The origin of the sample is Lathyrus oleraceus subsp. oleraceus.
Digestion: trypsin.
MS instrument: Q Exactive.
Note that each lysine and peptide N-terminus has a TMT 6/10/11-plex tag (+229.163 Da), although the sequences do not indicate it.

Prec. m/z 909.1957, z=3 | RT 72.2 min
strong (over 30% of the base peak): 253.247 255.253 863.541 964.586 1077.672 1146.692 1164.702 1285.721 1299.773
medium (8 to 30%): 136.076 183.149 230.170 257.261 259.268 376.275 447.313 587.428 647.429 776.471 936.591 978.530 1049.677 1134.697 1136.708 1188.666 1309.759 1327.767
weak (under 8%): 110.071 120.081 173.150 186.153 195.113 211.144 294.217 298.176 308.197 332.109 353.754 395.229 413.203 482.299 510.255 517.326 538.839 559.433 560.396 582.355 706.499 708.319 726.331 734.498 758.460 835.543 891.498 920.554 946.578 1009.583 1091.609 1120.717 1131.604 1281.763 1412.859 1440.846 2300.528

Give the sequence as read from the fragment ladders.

In neutral form, the 3+ precursor at m/z 909.1957 has a mass of 2724.565 Da.

y-ion series, C-terminus onward, starting at 19.018 (water plus a proton):
y1 376.275: +357.257 = K(+229.16)
y2 447.313: +71.038 = A
y3 560.396: +113.083 = L/I
y4 647.429: +87.033 = S
y5 776.471: +129.042 = E
y6 891.498: +115.027 = D
y7 978.530: +87.032 = S
y8 1091.609: +113.079 = L/I
y9 1188.666: +97.057 = P
y10 1285.721: +97.055 = P
What remains between the final y ion and the whole peptide (MH+)? 1439.85 = a gap that this step does not resolve

Here is the b series, read from the N-terminus and starting from a proton (1.007):
b1 587.428: +586.421 = K(+229.16) with the terminal +229.16
b2 734.498: +147.070 = F
b3 863.541: +129.043 = E
b4 964.586: +101.045 = T
b5 1077.672: +113.086 = L/I
b6 1164.702: +87.030 = S
b7 1327.767: +163.065 = Y
b8 1440.846: +113.079 = L/I

It matches KFETLSYLPPLSDESIAK, which is 2724.556 Da by calculation. The masses do not tell L from I, so that choice is not read from the ladders.

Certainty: confident, 99%
Fragment ions:
120.081,immonium F
136.076,immonium Y
183.149,int. LP-CO
195.113,int. PP
211.144,int. LP
230.170,intact tag
294.217,b1²⁺
298.176,int. PLS
308.197,int. LPP
332.109,int. SDE
376.275,y1
395.229,int. PPLS
413.203,int. PLSD
447.313,y2
510.255,int. PPLSD
559.433,a1
560.396,y3
587.428,b1
647.429,y4
706.499,a2
734.498,b2
758.460,y5-H2O
776.471,y5
835.543,a3
863.541,b3
891.498,y6
936.591,a4
946.578,b4-H2O
964.586,b4
978.530,y7
1049.677,a5
1077.672,b5
1091.609,y8
1136.708,a6
1146.692,b6-H2O
1164.702,b6
1188.666,y9
1285.721,y10
1299.773,a7
1309.759,b7-H2O
1327.767,b7
1412.859,a8
1440.846,b8